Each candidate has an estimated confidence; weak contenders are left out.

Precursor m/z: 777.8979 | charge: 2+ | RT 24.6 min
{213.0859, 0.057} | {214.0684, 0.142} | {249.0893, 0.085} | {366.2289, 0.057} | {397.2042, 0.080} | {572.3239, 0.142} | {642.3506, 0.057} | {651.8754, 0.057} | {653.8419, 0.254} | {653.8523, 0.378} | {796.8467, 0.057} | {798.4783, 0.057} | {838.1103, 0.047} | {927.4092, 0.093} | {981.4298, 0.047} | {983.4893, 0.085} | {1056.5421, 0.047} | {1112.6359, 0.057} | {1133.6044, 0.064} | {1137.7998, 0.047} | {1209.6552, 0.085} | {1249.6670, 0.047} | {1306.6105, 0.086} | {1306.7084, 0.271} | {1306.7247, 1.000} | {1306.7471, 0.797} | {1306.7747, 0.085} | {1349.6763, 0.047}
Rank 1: TM[+15.9949]PPQADLLPQTAR
P(correct): 90%
Mods: oxidation on M2
Elemental formula: C66H111N19O22S
Calculated monoisotopic mass: 1553.7872 Da
Precursor mass error: -3.8 ppm
Stretches of unproven order: T1-M2, P4-D7, P10-R14
Annotated peaks:
  249.0893 b2
  572.3239 y5
  653.8523 y12++
  798.4783 y7
  983.4893 b9
  1209.6552 y11
  1306.7084 y12

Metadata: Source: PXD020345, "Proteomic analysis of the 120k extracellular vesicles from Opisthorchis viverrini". Organism(s): Opisthorchis viverrini. Recorded for this sample: material: 120k extracellular vesicles from adult worm excretory/secretory products; medium: RPMI 1640 with 1% glucose; extract: surface peptides (trypsin shaving). Proteolysis: trypsin. Instrument of acquisition: TripleTOF 6600.